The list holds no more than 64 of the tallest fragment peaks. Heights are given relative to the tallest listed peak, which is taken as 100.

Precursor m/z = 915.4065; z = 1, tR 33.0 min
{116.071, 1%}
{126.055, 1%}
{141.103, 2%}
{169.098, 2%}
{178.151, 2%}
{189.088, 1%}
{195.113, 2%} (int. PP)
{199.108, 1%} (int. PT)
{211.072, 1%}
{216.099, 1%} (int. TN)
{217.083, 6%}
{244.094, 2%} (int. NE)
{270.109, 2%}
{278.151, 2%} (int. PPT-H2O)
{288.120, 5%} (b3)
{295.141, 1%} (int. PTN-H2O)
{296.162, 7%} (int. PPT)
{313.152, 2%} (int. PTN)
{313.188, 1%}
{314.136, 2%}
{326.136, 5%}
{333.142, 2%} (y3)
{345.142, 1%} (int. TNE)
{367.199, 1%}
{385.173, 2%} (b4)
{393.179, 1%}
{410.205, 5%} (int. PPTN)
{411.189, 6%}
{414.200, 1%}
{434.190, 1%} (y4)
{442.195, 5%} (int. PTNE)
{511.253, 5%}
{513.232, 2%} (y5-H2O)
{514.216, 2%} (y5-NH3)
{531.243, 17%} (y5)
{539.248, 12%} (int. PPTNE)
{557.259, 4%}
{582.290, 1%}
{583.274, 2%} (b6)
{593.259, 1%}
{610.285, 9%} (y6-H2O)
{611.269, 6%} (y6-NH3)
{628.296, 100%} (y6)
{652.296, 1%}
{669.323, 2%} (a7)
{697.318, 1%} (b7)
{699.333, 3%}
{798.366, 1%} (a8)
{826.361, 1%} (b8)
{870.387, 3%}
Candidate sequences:
* SAEPPTNEA - 95%
Formula: C37H58N10O17
Monoisotopic mass: 914.3981 Da
Error: +1.2 ppm
Bonds covered: 6 of 8
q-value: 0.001
Organism: Homo sapiens
Residues whose order the peaks leave open: S1-E3

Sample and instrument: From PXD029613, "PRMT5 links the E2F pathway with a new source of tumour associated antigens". Organism: Homo sapiens. Conditions of this sample: strain: HCT116; material: colon cancer cells. There was no protease digestion in this experiment. Instrument used: Orbitrap Fusion Lumos.